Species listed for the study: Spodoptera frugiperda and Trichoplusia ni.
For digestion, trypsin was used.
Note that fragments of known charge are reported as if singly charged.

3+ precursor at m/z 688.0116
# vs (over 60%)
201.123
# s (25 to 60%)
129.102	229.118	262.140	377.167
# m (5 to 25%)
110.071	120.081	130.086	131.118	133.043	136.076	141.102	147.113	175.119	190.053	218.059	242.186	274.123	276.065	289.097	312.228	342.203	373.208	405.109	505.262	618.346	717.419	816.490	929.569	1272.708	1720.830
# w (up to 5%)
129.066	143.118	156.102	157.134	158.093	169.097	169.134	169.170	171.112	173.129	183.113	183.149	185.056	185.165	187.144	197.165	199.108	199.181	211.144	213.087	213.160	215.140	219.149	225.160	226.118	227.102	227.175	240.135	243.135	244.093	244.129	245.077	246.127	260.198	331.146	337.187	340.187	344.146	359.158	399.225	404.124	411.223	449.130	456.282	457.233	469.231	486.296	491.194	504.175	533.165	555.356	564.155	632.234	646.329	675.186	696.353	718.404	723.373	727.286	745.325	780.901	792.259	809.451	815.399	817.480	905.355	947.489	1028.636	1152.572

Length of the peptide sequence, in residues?
Length: 18 residues.

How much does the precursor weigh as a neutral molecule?
Applying (m/z − 1.00728) × 3 yields 2061.013 Da.

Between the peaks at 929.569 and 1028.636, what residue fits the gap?
For a gap of 99.067, the match is valine (V), with residue mass 99.068.

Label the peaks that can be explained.
129.066  internal GA
129.102  y1-H2O+
130.086  y1-NH3+
133.043  immonium C(cam)
147.113  y1+
185.165  internal VL-CO
199.181  internal IL-CO
201.123  a2+
213.160  internal VL
218.059  internal C(+57.02)G
227.175  internal IL
229.118  b2+
242.186  internal LK
244.129  y2-H2O+
245.077  internal DE
246.127  internal LC(+57.02)-CO
262.140  y2+
274.123  internal LC(+57.02)
276.065  internal C(+57.02)D
289.097  internal C(+57.02)GA
312.228  internal VLV
331.146  internal LC(+57.02)G
342.203  b3+
344.146  internal DEV
359.158  y3-H2O+
377.167  y3+
404.124  internal GAC(+57.02)D
405.109  internal C(+57.02)DE
449.130  internal C(+57.02)GAC(+57.02)
456.282  y8-H2O++
457.233  internal DEVL
504.175  internal C(+57.02)DEV
505.262  y4+
618.346  y5+
717.419  y6+
780.901  y14++
816.490  y7+
905.355  b8+
929.569  y8+
1028.636  y9+
1272.708  y11+
1720.830  y15+

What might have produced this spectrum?
DILC(+57.02)GAC(+57.02)DEVLVVLKN(+0.98)DK, 99%

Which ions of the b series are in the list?
b2, b3 and b8.

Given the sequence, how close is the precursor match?
Theoretical m/z = 688.0114, thus error = +0.4 ppm.